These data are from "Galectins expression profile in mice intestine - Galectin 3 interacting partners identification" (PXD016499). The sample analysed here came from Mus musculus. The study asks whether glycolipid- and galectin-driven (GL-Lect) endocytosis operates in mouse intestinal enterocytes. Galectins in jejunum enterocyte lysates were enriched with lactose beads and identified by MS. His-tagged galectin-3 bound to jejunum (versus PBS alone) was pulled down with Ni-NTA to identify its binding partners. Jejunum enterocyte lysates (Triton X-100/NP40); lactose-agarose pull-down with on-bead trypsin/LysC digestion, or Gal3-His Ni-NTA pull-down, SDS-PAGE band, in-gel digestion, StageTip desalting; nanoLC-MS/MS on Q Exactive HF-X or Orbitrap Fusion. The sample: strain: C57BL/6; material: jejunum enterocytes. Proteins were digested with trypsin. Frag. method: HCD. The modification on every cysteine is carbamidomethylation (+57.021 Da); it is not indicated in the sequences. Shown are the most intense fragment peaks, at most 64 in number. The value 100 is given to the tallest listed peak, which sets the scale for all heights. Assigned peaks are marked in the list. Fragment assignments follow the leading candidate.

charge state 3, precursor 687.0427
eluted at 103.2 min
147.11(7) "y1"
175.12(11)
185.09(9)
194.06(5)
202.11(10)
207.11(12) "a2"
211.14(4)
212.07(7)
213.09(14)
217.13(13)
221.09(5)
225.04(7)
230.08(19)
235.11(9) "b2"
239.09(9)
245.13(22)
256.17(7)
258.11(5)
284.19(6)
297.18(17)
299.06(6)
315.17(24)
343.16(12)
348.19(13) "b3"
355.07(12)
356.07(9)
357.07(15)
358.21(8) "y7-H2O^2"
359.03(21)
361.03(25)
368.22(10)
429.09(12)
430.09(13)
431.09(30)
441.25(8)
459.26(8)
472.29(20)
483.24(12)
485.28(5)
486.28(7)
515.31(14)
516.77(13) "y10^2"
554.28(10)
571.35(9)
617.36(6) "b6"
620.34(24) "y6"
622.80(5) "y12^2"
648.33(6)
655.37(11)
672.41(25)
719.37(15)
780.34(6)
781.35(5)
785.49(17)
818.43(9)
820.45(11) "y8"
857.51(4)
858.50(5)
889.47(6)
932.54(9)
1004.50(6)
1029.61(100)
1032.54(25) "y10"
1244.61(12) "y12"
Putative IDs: {"SFLIGVVVPDPDSLPSFAAK": 0.90}
PTMs: none | Share of listed intensity explained: 18% | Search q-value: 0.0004 | Protein match: Long-chain-fatty-acid--CoA ligase 5 (Acsl5, Q8JZR0) | Taxon: Mus musculus | Precursor neutral mass: 2058.106 Da | Stretches of unproven order: S1-F2, I4-V6, P9-D10, P11-D12, S13-L14, P15-A19